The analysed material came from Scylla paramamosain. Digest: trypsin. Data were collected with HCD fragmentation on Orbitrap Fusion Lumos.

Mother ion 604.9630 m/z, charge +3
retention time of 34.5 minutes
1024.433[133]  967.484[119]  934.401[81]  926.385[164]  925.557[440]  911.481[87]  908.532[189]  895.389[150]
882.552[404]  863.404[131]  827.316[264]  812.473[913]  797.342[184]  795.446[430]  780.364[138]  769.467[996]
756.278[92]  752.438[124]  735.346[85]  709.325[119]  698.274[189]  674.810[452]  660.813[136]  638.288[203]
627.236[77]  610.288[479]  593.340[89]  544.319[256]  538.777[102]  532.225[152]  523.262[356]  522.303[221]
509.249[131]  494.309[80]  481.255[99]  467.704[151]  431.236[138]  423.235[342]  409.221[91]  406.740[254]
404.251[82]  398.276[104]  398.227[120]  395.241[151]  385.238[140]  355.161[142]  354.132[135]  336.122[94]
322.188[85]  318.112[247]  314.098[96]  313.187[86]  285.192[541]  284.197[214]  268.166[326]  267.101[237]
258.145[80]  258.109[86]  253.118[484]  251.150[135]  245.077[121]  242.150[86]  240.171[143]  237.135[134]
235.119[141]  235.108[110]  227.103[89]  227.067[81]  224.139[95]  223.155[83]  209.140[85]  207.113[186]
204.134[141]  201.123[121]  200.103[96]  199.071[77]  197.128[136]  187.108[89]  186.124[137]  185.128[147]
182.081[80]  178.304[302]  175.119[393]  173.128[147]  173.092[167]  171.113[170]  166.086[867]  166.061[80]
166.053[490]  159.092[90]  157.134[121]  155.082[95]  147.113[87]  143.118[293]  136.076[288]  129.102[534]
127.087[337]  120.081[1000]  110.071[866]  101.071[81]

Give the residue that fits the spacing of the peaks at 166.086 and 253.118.
The gap is 87.032, which matches serine (S), residue mass 87.032.

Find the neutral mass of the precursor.
Computed: 1811.867 Da. Method: (m/z − 1.00728) × 3.

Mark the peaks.
110.071 imm(H), 120.081 imm(F), 155.082 b2-H2O, 166.086 y1, 173.092 b2, 235.108 y2-H2O, 253.118 y2, 268.166 b3-H2O, 322.188 ALH internal, 395.241 a4, 409.221 HVAT internal, 423.235 b4, 494.309 a5, 522.303 b5, 593.340 b6, 610.288 b12++, 674.810 b13++, 967.484 b10

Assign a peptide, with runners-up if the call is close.
TALHVATSEGHDEIVSF
Reliability: 0.99